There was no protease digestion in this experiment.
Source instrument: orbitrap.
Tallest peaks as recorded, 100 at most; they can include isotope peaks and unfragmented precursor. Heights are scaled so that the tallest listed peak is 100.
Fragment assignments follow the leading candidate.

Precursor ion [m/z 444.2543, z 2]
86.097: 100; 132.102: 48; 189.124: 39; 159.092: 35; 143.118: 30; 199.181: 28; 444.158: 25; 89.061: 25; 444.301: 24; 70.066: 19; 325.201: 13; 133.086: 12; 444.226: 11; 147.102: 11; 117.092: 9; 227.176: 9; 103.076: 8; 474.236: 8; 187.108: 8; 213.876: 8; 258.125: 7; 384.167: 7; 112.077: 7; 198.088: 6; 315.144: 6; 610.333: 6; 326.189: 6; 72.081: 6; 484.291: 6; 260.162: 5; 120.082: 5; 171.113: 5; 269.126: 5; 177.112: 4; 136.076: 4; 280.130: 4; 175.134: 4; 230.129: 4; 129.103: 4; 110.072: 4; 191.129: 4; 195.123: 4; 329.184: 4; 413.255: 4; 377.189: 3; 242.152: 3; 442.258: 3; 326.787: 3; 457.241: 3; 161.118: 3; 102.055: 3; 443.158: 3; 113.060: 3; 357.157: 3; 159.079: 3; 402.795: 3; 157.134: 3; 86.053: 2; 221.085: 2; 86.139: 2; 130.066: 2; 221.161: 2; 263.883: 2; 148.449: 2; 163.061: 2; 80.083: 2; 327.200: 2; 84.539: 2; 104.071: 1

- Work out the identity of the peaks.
  * 132.10 = y1 +L
* 189.12 = y2 +G
* 260.16 = y3 +A
* 227.18 = b2 +LL
* 413.26 = b3 +W
* 484.29 = b4 +A
* 171.11 = y2-H2O
* 242.15 = y3-H2O
* 329.18 = y4-H2O
* 457.24 = y6-H2O
* 610.33 = b6-H2O
* 199.18 = a2
* 159.08 = int(SA)
* 230.13 = int(WA-CO)
* 258.13 = int(WA)
* 315.14 = int(WAG)
* 86.10 = immonium L/I
* 159.09 = immonium W

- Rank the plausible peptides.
  LLWAGSAGL
Confidence in the match: confident, 99%

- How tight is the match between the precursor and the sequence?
  The computed m/z is 444.2529; the error is therefore +3.1 ppm.

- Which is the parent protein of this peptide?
  1-acyl-sn-glycerol-3-phosphate acyltransferase alpha (AGPAT1, Q99943), residues 129 to 137.

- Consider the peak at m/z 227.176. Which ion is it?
  The peak at m/z 227.176 is assigned to b2, which represents the first 2 residues (LL), charge 1+.